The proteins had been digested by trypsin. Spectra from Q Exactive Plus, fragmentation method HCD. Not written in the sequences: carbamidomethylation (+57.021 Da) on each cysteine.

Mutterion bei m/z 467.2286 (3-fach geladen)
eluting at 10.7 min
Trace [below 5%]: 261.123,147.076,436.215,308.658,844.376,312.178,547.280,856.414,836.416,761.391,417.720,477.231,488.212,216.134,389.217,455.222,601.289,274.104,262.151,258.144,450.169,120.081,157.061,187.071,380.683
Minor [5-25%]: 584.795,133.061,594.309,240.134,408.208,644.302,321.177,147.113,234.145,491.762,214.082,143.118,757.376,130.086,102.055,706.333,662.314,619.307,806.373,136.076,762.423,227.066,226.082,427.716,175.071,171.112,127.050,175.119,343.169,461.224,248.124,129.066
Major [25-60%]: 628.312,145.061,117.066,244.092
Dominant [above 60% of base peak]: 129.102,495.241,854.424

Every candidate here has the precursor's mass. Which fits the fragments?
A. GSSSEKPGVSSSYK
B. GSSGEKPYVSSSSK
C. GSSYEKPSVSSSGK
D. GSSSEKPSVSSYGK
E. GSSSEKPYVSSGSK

It's B: GSSGEKPYVSSSSK. In terms of matched b and y ions, the counts are 4 for A, 15 for B, 4 for C, 5 for D and 5 for E.

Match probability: 0.99
Peak labels:
mz,ion
147.113,y1
234.145,y2
321.177,y3
408.208,y4
495.241,y5
248.124,y5++
594.309,y6
757.376,y7
854.424,y8
427.716,y8++
491.762,y9++
584.795,y11++
628.312,y12++
145.061,b2
806.373,b8
129.102,y1-H2O
130.086,y1-NH3
216.134,y2-H2O
477.231,y5-H2O
836.416,y8-H2O
547.280,y10-H2O++
619.307,y12-H2O++
127.050,b2-H2O
214.082,b3-H2O
117.066,a2
461.224,precursor-H2O+++
147.076,SS-CO internal
157.061,SS-H2O internal
175.071,SS internal
187.071,GE internal
240.134,EK-H2O internal
258.144,EK internal
261.123,PY internal
274.104,SGE internal
389.217,KPY internal
102.055,imm(E)
136.076,imm(Y)